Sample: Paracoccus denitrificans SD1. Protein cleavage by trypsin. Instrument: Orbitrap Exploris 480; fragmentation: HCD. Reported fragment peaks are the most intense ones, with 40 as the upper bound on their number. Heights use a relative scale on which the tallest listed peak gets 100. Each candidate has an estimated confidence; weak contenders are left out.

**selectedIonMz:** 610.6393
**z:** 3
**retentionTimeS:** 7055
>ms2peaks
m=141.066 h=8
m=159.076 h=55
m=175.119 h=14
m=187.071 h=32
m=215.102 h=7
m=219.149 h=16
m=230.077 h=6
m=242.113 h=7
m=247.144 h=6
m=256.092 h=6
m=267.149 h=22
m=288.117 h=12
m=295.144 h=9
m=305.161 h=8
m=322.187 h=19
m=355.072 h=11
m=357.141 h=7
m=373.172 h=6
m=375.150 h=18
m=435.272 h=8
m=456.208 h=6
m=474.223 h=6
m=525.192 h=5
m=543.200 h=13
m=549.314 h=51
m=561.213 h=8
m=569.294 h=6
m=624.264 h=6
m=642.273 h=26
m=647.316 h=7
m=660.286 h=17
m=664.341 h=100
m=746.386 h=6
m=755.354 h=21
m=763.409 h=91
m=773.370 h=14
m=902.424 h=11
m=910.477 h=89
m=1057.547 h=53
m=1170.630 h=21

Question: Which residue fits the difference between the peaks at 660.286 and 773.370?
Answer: Difference 113.084, in line with leucine or isoleucine (L/I) (residue mass 113.084).

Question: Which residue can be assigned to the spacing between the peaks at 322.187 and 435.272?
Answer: The spacing comes out at 113.085. That corresponds to leucine or isoleucine (L/I), residue mass 113.084.

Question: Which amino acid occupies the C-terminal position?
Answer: That is arginine (R).

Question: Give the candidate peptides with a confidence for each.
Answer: DATGTDVLFFVDNIFR [confident, 99%]

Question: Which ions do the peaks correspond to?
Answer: 175.12 -> y1, 322.19 -> y2, 435.27 -> y3, 549.31 -> y4, 664.34 -> y5, 763.41 -> y6, 910.48 -> y7, 1057.55 -> y8, 1170.63 -> y9, 187.07 -> b2, 288.12 -> b3, 561.21 -> b6, 660.29 -> b7, 773.37 -> b8, 305.16 -> y2-NH3, 647.32 -> y5-NH3, 746.39 -> y6-NH3, 543.20 -> b6-H2O, 642.27 -> b7-H2O, 755.35 -> b8-H2O, 902.42 -> b9-H2O, 159.08 -> a2, 215.10 -> int DV, 219.15 -> int FV-CO, 230.08 -> int DN, 247.14 -> int FV, 267.15 -> int FF-CO, 295.14 -> int FF, 373.17 -> int GTDV, 375.15 -> int TGTD

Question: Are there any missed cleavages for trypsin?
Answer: No, none.

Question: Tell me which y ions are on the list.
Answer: y1, y2, y3, y4, y5, y6, y7, y8 and y9.

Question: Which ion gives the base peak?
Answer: Peak at m/z 664.341, assigned y5: the last 5 residues (DNIFR), charge 1+.

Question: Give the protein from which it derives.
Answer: ATP synthase subunit beta (atpD, A1B8P0), residues 241 to 256.